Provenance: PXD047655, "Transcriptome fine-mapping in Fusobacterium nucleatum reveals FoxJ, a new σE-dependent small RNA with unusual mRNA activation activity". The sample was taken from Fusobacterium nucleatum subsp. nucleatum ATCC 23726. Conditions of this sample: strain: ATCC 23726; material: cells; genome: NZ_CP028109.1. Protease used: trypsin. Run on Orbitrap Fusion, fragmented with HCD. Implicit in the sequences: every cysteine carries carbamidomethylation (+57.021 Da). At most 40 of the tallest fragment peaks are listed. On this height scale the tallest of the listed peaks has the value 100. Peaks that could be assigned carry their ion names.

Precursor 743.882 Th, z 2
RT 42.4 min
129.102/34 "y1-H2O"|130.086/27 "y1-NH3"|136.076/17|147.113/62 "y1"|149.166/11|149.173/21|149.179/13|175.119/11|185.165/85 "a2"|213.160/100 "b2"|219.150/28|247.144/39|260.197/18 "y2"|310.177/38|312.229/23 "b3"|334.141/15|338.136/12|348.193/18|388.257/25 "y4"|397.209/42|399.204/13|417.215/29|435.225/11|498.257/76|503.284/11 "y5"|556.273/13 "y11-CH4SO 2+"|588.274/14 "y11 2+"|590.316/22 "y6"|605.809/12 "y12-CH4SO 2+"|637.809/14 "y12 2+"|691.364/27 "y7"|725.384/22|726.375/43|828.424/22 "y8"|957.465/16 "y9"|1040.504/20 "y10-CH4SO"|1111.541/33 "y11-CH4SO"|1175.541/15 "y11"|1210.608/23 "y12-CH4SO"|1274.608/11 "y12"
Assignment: VIVAM[+15.9949]EHTSN[+0.9840]GAIK - almost certain, 99%
Modifications: oxidation on M5 and deamidation on N10
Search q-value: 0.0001
Organism: Fusobacterium nucleatum
Measured neutral mass: 1485.749 Da
Order not fixed by the main ion series: V1-I2, A4-M5, G11-A12